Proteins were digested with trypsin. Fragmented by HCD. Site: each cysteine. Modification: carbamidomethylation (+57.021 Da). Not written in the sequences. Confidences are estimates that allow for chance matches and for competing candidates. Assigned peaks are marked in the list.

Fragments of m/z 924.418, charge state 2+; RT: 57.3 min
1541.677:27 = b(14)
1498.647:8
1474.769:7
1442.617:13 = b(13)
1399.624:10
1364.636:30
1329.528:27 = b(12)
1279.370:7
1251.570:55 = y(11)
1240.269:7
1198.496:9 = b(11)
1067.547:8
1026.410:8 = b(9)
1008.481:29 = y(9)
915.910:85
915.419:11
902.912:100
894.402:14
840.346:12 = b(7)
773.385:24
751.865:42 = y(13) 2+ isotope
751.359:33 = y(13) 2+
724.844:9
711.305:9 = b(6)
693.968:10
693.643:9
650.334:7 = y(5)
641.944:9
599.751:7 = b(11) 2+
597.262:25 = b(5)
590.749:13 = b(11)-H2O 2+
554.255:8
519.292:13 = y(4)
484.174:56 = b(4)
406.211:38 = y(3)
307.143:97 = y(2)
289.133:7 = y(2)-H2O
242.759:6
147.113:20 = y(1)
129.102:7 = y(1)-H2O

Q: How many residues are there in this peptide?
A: Residues: 16.

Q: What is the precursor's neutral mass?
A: Applying (m/z − 1.00728) × 2 yields 1846.821 Da.

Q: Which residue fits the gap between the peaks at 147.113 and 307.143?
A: The spacing comes out at 160.030. That corresponds to cysteine (C) with carbamidomethylation, residue mass 160.031.

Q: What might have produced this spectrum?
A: {"[+43.0058]-SSEHINEGETAMLVCK": 0.99}

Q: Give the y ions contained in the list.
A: y1, y2, y3, y4, y5, y9, y11 and y13.

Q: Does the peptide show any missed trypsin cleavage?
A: No missed sites.

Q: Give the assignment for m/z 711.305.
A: That's b(6) at m/z 711.305, in other words the first 6 residues (SSEHIN), charge 1+.

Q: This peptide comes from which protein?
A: Basigin (BSG, P35613), residues 228 to 243.